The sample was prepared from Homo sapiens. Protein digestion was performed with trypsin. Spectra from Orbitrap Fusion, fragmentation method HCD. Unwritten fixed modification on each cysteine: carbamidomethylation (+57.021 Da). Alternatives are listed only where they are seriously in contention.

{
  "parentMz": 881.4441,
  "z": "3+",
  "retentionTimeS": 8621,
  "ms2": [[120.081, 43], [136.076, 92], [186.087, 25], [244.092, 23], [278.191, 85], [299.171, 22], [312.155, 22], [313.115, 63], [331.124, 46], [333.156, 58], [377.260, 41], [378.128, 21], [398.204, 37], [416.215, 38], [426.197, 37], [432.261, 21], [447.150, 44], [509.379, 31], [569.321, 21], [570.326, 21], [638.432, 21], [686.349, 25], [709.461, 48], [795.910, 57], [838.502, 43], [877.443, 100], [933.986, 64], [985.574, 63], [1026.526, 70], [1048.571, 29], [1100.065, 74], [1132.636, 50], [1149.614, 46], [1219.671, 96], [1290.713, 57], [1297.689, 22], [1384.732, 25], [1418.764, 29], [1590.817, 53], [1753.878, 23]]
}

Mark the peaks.
278.191 is y2+ +PR(+6) | 377.260 is y3+ +V | 509.379 is y4+ +K(+4) | 709.461 is y6+ +AE | 838.502 is y7+ +E | 985.574 is y8+ +F | 1132.636 is y9+ +F | 1219.671 is y10+ +S | 1290.713 is y11+ +A | 1418.764 is y12+ +Q | 1590.817 is y14+ +GD | 795.910 is y14++ | 1753.878 is y15+ +Y | 877.443 is y15++ | 933.986 is y16++ +L | 1026.526 is y18++ +GQ | 1100.065 is y19++ +F | 244.092 is b3+ +GGE | 331.124 is b4+ +S | 313.115 is b4-H2O+ | 426.197 is b5-H2O+ | 186.087 is internal-GQ | 299.171 is internal-GQL | 333.156 is internal-FGQ | 120.081 is imm. F | 136.076 is imm. Y

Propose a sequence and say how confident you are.
GGESIFGQLYGDQASFFEAEK(+4)VPR(+6)
Reliability: 99%
Alternatives: -